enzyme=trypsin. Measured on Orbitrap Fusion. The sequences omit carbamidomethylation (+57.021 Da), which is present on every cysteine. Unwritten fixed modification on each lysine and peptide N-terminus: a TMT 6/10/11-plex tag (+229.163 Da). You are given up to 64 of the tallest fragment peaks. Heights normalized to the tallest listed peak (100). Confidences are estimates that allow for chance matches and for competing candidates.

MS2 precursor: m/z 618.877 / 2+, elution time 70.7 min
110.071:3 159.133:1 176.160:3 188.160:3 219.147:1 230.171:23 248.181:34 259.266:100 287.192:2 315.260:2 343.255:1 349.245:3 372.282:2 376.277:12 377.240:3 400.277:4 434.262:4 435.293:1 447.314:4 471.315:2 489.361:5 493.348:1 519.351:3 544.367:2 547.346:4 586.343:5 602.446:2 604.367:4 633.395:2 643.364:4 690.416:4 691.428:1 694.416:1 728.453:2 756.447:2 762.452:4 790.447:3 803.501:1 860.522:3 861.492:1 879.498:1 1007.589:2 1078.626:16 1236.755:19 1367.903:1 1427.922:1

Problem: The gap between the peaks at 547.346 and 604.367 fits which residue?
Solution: The spacing of 57.021 matches glycine (G), whose residue mass is 57.021.

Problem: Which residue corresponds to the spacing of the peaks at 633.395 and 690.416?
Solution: The residue mass of glycine (G) is 57.021, which matches the gap of 57.021.

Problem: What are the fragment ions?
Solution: 376.28 y1 +K | 447.31 y2 +A | 633.40 y3 +W | 690.42 y4 +G | 803.50 y5 +L | 860.52 y6 +G | 377.24 b1 +F | 434.26 b2 +G | 547.35 b3 +L | 604.37 b4 +G | 790.45 b5 +W | 861.49 b6 +A | 349.25 a1 | 519.35 a3 | 762.45 a5 | 1236.76 precursor | 230.17 cleaved tag

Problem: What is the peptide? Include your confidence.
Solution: FGLGWAK (confidence 0.99)

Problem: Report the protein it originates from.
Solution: Glutathione-independent formaldehyde dehydrogenase (yycR, Q45604), residues 335 to 341.